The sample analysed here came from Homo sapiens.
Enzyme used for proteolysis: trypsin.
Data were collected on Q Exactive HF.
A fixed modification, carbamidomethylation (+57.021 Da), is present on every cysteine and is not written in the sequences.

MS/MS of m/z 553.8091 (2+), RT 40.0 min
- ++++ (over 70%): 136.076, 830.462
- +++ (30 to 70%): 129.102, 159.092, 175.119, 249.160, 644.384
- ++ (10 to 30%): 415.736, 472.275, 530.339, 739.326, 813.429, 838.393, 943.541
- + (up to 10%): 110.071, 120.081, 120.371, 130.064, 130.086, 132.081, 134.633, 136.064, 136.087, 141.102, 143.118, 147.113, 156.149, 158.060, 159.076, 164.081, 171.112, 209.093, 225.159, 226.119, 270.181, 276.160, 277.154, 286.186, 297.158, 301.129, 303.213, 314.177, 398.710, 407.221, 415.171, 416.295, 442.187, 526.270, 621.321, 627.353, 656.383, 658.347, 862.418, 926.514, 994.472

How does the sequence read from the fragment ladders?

The precursor's neutral mass is 1105.604 Da, given m/z 553.8091 and charge 2+.

Beginning at water plus a proton (19.018), read the y ions from the C-terminus:
y1 175.119: +156.101 = R
y2 303.213: +128.094 = K
y3 416.295: +113.082 = L/I
y4 530.339: +114.044 = N
y5 644.384: +114.045 = N
y6 830.462: +186.078 = W
y7 943.541: +113.079 = L/I
Going from the last y ion to the whole peptide (MH+): 163.07 = Y

The matched sequence, YLWNNIKR, has a theoretical mass of 1105.603 Da. Note that the steps do not separate L from I.

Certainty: very strong
What each peak is:
ion	m/z
imm Y	136.076
y6+	830.462
a2+	249.160
imm W	159.092
y5+	644.384
y1+	175.119
y6++	415.736
y4+	530.339
y6-NH3+	813.429
y7+	943.541
y7++	472.275
b2+	277.154
y5-NH3+	627.353
int(WN)	301.129
y3+	416.295
y2+	303.213
y6-NH3++	407.221
y2-NH3+	286.186
int(WNN)	415.171
y7-NH3+	926.514
y5-NH3++	314.177